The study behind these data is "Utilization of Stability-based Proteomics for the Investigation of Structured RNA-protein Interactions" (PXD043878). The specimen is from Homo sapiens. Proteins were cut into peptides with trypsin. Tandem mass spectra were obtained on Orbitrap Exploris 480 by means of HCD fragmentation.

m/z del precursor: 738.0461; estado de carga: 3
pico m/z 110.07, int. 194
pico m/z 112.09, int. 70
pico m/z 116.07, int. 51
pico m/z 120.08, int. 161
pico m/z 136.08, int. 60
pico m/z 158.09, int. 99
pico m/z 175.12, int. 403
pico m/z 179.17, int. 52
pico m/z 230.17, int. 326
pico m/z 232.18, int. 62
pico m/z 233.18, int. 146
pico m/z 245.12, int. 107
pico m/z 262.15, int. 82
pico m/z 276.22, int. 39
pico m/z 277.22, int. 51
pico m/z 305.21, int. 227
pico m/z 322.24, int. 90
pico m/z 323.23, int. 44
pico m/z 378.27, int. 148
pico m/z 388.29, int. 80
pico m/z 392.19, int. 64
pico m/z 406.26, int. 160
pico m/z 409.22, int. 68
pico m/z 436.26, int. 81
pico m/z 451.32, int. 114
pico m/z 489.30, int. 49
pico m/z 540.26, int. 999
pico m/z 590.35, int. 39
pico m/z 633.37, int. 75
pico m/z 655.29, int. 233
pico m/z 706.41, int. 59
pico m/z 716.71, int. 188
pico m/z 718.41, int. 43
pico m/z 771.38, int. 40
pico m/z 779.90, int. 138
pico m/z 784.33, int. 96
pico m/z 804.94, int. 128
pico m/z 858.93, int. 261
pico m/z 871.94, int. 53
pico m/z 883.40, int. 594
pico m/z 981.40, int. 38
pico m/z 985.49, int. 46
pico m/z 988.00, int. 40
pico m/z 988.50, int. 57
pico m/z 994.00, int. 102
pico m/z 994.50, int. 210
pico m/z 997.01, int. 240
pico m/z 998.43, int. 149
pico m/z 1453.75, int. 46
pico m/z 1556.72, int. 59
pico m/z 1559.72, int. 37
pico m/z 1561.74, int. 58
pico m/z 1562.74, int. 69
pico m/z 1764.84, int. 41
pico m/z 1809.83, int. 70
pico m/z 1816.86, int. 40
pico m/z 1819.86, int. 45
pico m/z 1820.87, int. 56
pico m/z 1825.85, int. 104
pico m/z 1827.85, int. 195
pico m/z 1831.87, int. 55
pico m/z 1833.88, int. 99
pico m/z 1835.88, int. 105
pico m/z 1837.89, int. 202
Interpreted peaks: 175.12 is y1+ +R | 262.15 is y2+ +S | 409.22 is y3+ +F | 540.26 is y4+ +M | 655.29 is y5+ +D | 784.33 is y6+ +E | 883.40 is y7+ +V | 998.43 is y8+ +D | 779.90 is y10++ +QK[TMTpro] | 406.26 is b1+ +[TMTpro]-T | 158.09 is y1-NH3+ | 245.12 is y2-NH3+ | 392.19 is y3-NH3+ | 981.40 is y8-NH3+ | 771.38 is y10-NH3++ | 489.30 is b2-CH4SO+ | 590.35 is b3-CH4SO+ | 718.41 is b4-CH4SO+ | 378.27 is a1+ | 716.71 is prec-CH4SO+++ | 112.09 is immonium R-NH3 | 120.08 is immonium F | 305.21 is tag ion
Candidate peptides:
  [TMTpro]-TM[Oxidation]TQK[TMTpro]DVEDMFSR | 0.99
Error: +0.2 ppm
Matched intensity: 52%
Species: Homo sapiens
Precursor neutral mass: 2211.116 Da